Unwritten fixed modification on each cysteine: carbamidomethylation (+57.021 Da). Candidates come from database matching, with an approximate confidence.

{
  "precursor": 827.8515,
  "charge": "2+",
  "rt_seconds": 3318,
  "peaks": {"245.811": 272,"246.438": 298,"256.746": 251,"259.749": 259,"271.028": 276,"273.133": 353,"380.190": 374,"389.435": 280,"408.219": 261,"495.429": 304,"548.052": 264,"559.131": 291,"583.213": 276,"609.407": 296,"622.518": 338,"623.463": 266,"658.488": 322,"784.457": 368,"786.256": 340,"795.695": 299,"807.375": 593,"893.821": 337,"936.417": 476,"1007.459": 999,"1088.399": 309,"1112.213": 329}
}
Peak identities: 807.375 y6; 936.417 y7 +E
Peptide: TEEEVMEICETER
Assignment confidence: 60%
Lower-ranked matches: something unlisted, 40%

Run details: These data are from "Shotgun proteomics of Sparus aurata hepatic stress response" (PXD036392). Sample source (organism): Sparus aurata. The sample: material: liver; trial: net handling; time: 45 days. enzyme=trypsin. What were the spectra measured on? Q Exactive.